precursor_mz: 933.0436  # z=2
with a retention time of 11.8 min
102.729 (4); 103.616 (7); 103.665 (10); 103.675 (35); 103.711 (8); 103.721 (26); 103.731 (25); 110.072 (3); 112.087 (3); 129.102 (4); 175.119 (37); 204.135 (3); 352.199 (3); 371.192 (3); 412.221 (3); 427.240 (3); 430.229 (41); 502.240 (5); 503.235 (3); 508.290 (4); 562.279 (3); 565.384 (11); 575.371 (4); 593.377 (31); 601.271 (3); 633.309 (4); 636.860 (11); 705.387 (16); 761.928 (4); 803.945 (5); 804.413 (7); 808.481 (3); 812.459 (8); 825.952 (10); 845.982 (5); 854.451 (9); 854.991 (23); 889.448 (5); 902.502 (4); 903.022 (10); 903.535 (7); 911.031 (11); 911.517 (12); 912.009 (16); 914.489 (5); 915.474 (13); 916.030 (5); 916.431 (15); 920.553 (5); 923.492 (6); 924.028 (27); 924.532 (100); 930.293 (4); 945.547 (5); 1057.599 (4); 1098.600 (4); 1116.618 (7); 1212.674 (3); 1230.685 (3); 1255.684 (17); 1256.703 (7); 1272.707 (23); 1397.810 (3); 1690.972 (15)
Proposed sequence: LKTLHPMVHGGLLHRR
Est. probability: 0.99
Mods: none; Elemental formula: C83H141N29O18S; Calculated mass: 1864.0730 Da; Matched intensity: 47%; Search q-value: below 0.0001; Species: Akkermansia muciniphila; Measured neutral mass: 1864.073 Da
Matched peaks: immonium H 110.072 | immonium R-NH3 112.087 | y(1) 175.119 | internal-TLH 352.199 | a(5) 565.384 | b(5)-H2O 575.371 | b(5) 593.377 | y(11)++ 636.860 | y(12)++ 705.387 | y(13)++ 761.928 | y(14)-NH3++ 803.945 | y(7) 808.481 | y(14)++ 812.459 | b(15)++ 845.982 | b(8) 920.553 | precursor-H2O++ 924.028 | precursor-NH3++ 924.532 | y(8) 945.547 | b(9) 1057.599 | y(11)-NH3 1255.684 | y(11) 1272.707 | b(13) 1397.810 | b(15) 1690.972

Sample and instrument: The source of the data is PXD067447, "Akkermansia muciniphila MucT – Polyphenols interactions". Organism(s): Akkermansia muciniphila ATCC BAA-835. Conditions of this sample: strain: MucT (ATCC BAA-835); material: cells; medium: basal medium; treatment: vehicle control; time: 21 h. Proteolysis was carried out with trypsin. Run on Orbitrap Exploris 480, fragmented with HCD.